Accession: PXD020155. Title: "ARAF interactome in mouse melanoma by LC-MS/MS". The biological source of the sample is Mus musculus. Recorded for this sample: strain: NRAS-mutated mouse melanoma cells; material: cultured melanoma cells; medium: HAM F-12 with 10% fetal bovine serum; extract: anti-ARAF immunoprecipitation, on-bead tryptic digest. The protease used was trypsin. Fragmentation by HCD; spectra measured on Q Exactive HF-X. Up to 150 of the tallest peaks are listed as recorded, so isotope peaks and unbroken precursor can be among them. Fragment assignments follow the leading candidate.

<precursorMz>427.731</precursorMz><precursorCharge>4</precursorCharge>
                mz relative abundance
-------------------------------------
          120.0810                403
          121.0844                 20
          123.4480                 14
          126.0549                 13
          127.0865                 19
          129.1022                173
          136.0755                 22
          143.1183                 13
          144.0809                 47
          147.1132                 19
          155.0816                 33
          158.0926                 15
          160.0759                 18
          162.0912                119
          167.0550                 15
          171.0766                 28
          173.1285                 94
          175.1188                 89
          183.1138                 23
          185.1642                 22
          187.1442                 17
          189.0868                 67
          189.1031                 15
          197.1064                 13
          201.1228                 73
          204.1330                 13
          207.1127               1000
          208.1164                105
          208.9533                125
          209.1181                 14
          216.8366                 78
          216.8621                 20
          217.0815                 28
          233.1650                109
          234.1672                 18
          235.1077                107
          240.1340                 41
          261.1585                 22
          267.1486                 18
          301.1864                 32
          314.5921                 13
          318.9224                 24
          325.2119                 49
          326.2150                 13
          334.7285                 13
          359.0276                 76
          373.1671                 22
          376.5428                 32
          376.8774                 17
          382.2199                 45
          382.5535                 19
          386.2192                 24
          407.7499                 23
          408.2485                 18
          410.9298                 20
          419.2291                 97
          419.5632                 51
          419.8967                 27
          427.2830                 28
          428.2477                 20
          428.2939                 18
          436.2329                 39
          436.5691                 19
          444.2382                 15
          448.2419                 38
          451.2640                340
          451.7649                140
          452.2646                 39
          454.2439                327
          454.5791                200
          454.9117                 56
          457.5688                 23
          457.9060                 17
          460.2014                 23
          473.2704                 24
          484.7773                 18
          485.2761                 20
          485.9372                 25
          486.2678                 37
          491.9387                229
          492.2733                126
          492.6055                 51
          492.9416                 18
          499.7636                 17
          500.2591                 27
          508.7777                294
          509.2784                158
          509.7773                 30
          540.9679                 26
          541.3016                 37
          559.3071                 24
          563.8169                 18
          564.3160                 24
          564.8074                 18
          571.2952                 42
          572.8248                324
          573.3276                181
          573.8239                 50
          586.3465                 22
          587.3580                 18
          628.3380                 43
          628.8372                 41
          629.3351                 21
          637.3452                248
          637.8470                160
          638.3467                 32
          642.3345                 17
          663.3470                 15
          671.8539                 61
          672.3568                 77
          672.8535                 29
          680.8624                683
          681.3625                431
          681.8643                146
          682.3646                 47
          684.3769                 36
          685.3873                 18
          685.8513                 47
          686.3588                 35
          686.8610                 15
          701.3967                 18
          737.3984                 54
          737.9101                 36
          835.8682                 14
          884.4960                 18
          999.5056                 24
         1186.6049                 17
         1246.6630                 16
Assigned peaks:
175.1188: y1 +R
407.7499: y6++
451.2640: y7++ +S
508.7777: y8++ +D
572.8248: y9++ +K
382.2199: y9+++
637.3452: y10++ +E
680.8624: y11++ +S
454.2439: y11+++
737.3984: y12++ +L
491.9387: y12+++
235.1077: b2 +SF
158.0926: y1-NH3
571.2952: y4-NH3
684.3769: y5-NH3
884.4960: y7-NH3
500.2591: y8-NH3++
563.8169: y9-H2O++
564.3160: y9-NH3++
628.3380: y10-H2O++
671.8539: y11-H2O++
207.1127: a2
173.1285: int(LS-CO)
183.1138: int(LS-H2O)
189.0868: int(SE-CO)
201.1228: int(LS)
217.0815: int(SE)
233.1650: int(FL-CO)
261.1585: int(FL)
460.2014: int(SEKD)
120.0810: immonium F
121.0844: immonium F isotope
208.1164: a2 isotope
209.1181: a2 2nd isotope
234.1672: int(FL-CO) isotope
382.5535: y9+++ isotope
408.2485: y6++ isotope
451.7649: y7++ isotope
452.2646: y7++ 2nd isotope
454.5791: y11+++ isotope
454.9117: y11+++ 2nd isotope
492.2733: y12+++ isotope
492.6055: y12+++ 2nd isotope
492.9416: y12+++ 3rd isotope
509.2784: y8++ isotope
509.7773: y8++ 2nd isotope
573.3276: y9++ isotope
573.8239: y9++ 2nd isotope
628.8372: y10-H2O++ isotope
629.3351: y10-H2O++ 2nd isotope
637.8470: y10++ isotope
638.3467: y10++ 2nd isotope
672.3568: y11-H2O++ isotope
672.8535: y11-H2O++ 2nd isotope
681.3625: y11++ isotope
681.8643: y11++ 2nd isotope
682.3646: y11++ 3rd isotope
Top candidate: SFLSEKDSLLQRER (prob. 0.99)
Modified residues: none
Molecular formula: C73H122N22O25
Explained intensity: 77%
Bond coverage: 8 of 13
Precursor neutral mass: 1706.895 Da
Order not shown by the fragments: S1-F2, L9-E13